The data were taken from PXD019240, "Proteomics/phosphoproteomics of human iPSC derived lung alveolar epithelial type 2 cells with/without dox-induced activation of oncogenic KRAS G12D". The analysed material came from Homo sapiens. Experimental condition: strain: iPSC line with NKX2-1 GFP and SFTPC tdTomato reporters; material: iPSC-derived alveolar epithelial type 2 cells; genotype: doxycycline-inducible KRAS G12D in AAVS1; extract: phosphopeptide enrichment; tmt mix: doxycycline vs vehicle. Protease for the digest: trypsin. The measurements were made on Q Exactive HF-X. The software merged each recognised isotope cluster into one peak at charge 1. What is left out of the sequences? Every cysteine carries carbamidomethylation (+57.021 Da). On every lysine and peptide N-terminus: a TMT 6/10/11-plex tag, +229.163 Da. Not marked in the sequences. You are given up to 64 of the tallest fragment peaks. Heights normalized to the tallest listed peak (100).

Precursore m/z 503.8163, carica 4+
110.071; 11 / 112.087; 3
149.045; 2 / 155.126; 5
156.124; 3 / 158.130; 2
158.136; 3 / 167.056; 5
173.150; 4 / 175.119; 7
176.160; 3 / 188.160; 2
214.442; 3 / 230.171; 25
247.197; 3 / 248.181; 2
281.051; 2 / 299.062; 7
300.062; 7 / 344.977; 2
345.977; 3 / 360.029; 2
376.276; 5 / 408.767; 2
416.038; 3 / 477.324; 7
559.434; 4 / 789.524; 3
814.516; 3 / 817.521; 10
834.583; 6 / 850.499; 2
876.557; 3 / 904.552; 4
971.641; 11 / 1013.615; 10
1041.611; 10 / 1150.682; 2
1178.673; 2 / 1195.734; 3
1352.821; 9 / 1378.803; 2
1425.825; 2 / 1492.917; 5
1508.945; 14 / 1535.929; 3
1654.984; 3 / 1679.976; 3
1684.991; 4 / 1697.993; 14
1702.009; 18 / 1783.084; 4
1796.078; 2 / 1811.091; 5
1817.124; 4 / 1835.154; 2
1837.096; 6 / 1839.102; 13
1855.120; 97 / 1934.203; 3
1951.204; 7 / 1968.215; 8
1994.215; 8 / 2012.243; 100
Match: KTESHHKTK, 0.99
Modified residues: only the fixed ones
Theoretical neutral mass: 2011.2350 Da
Backbone bonds with an ion: 7 of 8
Observed mass: 2011.236 Da
Order not shown by the fragments: T2-E3
Peaks accounted for: 110.071 (imm. H), 230.171 (cleaved tag), 376.276 (y1), 477.324 (y2), 559.434 (a1), 789.524 (a3), 817.521 (b3), 834.583 (y3), 876.557 (a4), 904.552 (b4), 971.641 (y4), 1013.615 (a5), 1041.611 (b5), 1150.682 (a6), 1178.673 (b6), 1195.734 (y6), 1425.825 (y8), 1535.929 (b7), 2012.243 (parent)